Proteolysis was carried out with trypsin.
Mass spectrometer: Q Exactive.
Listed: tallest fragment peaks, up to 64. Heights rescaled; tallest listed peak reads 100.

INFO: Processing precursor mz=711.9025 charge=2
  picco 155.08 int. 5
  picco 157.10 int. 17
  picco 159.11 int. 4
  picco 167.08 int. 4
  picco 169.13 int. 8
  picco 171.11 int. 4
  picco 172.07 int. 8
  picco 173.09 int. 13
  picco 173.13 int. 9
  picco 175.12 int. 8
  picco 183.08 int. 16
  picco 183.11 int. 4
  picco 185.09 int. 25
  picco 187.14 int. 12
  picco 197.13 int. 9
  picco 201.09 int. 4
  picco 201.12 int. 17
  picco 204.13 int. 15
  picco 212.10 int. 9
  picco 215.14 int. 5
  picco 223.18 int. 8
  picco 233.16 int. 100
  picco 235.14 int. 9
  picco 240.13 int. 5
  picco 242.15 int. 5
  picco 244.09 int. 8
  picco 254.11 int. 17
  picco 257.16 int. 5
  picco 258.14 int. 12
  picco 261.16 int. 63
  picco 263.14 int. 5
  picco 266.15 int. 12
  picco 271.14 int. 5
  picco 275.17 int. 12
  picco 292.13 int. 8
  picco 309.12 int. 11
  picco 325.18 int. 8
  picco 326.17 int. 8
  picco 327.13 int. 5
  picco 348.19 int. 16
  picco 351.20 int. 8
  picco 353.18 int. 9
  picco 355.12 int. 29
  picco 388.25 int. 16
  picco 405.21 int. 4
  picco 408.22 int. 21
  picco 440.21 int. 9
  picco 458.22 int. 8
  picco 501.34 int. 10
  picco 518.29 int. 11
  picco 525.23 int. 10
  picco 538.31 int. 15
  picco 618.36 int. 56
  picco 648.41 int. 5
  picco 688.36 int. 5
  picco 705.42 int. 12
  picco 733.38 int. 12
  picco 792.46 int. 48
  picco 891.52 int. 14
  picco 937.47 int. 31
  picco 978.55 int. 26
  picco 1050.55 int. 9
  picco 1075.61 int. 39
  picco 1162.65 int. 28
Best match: FLSPSVSGFLLQK
Conf.: near certain, 99%
PTMs: none; Error: -1.0 ppm; Share of listed intensity explained: 54%; Bond coverage: 10 of 12; Observed mass: 1421.790 Da; Peptide ends: one end was not made by the enzyme; Residues the ladder does not order: F1-L2, Q12-K13
Annotation:
  picco 155.08 int. 5 [n/a]
  picco 157.10 int. 17 [internal SP-CO]
  picco 159.11 int. 4 [n/a]
  picco 167.08 int. 4 [internal SP-H2O]
  picco 169.13 int. 8 [n/a]
  picco 171.11 int. 4 [n/a]
  picco 172.07 int. 8 [n/a]
  picco 173.09 int. 13 [n/a]
  picco 173.13 int. 9 [internal LS-CO]
  picco 175.12 int. 8 [n/a]
  picco 183.08 int. 16 [n/a]
  picco 183.11 int. 4 [internal LS-H2O]
  picco 185.09 int. 25 [internal SP]
  picco 187.14 int. 12 [n/a]
  picco 197.13 int. 9 [n/a]
  picco 201.09 int. 4 [n/a]
  picco 201.12 int. 17 [internal LS]
  picco 204.13 int. 15 [n/a]
  picco 212.10 int. 9 [n/a]
  picco 215.14 int. 5 [n/a]
  picco 223.18 int. 8 [n/a]
  picco 233.16 int. 100 [a2]
  picco 235.14 int. 9 [n/a]
  picco 240.13 int. 5 [n/a]
  picco 242.15 int. 5 [internal LQ]
  picco 244.09 int. 8 [n/a]
  picco 254.11 int. 17 [n/a]
  picco 257.16 int. 5 [y2-H2O]
  picco 258.14 int. 12 [y2-NH3]
  picco 261.16 int. 63 [b2]
  picco 263.14 int. 5 [n/a]
  picco 266.15 int. 12 [n/a]
  picco 271.14 int. 5 [n/a]
  picco 275.17 int. 12 [y2]
  picco 292.13 int. 8 [internal SGF]
  picco 309.12 int. 11 [n/a]
  picco 325.18 int. 8 [n/a]
  picco 326.17 int. 8 [n/a]
  picco 327.13 int. 5 [n/a]
  picco 348.19 int. 16 [b3]
  picco 351.20 int. 8 [n/a]
  picco 353.18 int. 9 [n/a]
  picco 355.12 int. 29 [n/a]
  picco 388.25 int. 16 [y3]
  picco 405.21 int. 4 [internal SGFL]
  picco 408.22 int. 21 [n/a]
  picco 440.21 int. 9 [n/a]
  picco 458.22 int. 8 [n/a]
  picco 501.34 int. 10 [y4]
  picco 518.29 int. 11 [n/a]
  picco 525.23 int. 10 [n/a]
  picco 538.31 int. 15 [y10^2+]
  picco 618.36 int. 56 [n/a]
  picco 648.41 int. 5 [y5]
  picco 688.36 int. 5 [n/a]
  picco 705.42 int. 12 [y6]
  picco 733.38 int. 12 [n/a]
  picco 792.46 int. 48 [y7]
  picco 891.52 int. 14 [y8]
  picco 937.47 int. 31 [n/a]
  picco 978.55 int. 26 [y9]
  picco 1050.55 int. 9 [n/a]
  picco 1075.61 int. 39 [y10]
  picco 1162.65 int. 28 [y11]